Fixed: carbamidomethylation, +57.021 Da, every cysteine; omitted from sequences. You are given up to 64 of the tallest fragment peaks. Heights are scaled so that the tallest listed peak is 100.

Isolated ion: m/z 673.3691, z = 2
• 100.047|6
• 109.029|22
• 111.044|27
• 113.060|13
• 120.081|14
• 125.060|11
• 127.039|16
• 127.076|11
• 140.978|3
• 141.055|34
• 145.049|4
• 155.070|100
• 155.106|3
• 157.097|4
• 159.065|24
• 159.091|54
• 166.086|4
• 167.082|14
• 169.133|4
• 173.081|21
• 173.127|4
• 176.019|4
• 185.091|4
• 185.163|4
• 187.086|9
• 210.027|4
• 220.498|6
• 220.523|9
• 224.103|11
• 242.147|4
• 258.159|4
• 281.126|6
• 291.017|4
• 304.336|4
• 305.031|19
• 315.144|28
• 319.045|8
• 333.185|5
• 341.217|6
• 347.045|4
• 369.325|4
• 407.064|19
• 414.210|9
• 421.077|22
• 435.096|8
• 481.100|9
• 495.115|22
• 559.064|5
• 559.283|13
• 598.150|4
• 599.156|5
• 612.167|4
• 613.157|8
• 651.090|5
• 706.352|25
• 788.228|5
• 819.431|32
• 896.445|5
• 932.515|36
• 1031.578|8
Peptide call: GAWVLIFPEGTR
How sure: 99%
Molecular formula: C64H96N16O16
Precursor error: +3.4 ppm
Matched intensity: 29%
Bond coverage: 6 of 11
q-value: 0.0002
Identified fragments: {"120.081": "imm F", "159.091": "imm W", "258.159": "y2-H2O", "315.144": "b3", "333.185": "y3", "414.210": "b4", "559.283": "y5", "706.352": "y6", "819.431": "y7", "932.515": "y8", "1031.578": "y9"}

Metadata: Digestion was done with trypsin. What were the spectra measured on? Orbitrap Fusion. The peak lists were processed by MaxQuant, which moves fragments of known charge to their 1+ m/z.